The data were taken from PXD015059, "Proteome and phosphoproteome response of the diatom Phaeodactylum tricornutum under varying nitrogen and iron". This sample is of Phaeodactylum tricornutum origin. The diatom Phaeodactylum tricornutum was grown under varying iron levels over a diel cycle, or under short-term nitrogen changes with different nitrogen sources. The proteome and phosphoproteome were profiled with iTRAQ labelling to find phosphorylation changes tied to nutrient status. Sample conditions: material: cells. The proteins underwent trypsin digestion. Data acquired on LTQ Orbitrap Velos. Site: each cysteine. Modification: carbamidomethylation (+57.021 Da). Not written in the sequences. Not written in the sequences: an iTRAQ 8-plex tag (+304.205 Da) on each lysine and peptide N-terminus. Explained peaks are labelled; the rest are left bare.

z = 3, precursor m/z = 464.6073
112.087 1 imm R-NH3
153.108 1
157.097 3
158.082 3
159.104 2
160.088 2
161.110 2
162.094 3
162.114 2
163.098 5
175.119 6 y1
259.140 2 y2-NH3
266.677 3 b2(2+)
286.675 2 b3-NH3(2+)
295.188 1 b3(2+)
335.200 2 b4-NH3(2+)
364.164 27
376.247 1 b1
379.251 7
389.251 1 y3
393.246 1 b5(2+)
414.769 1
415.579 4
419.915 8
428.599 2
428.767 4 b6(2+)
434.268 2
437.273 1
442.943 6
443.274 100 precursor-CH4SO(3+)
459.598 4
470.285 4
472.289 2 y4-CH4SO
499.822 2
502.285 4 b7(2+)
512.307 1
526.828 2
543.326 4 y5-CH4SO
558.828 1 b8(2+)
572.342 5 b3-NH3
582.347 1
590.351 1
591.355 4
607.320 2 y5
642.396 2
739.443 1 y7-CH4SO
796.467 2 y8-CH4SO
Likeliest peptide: ARGPVAM(ox)LTR 0.90
Molecular formula: C52[13C]7H106N19[15N]O16S; Theoretical neutral mass: 1390.8022 Da; Mass error: -1.5 ppm; Bonds covered: 8 of 9; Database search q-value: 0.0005; Measured neutral mass: 1390.800 Da; Residues whose order the peaks leave open: P4-V5